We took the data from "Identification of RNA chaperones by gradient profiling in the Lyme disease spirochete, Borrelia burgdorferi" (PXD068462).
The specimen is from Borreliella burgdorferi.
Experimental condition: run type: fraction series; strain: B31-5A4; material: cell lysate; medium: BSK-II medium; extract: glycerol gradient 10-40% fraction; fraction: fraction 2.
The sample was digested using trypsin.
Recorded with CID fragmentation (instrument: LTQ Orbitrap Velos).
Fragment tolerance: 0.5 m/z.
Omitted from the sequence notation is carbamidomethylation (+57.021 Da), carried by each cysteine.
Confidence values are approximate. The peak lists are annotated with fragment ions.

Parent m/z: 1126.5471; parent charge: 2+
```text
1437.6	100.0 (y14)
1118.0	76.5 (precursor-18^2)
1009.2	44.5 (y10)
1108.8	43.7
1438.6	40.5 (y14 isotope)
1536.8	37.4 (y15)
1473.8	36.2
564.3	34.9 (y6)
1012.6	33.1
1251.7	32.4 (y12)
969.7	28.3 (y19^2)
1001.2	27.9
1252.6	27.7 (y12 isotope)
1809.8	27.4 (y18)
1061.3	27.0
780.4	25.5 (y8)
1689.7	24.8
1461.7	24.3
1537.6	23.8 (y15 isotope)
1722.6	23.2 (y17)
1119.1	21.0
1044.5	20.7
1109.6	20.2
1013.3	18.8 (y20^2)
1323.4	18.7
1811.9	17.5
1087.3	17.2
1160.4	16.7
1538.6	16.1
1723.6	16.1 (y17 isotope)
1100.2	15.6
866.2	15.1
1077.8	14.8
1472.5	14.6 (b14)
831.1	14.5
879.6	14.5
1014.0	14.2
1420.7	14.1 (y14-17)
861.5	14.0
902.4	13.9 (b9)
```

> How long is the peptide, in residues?
22 residues.

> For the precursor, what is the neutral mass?
2251.080 Da, i.e. (m/z − 1.00728) × 2.

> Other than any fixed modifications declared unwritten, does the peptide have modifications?
Nope.

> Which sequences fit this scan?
{"NISKSGEVSVELNDTDSSAATK": 0.99}

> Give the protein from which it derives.
Outer surface protein A (ospA, P0CL66), residues 190 to 211.

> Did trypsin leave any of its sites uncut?
No cut occurred after K4, so the count is 1.

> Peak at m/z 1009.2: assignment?
Identity of m/z 1009.2: y10 - the last 10 residues (NDTDSSAATK), charge 1+.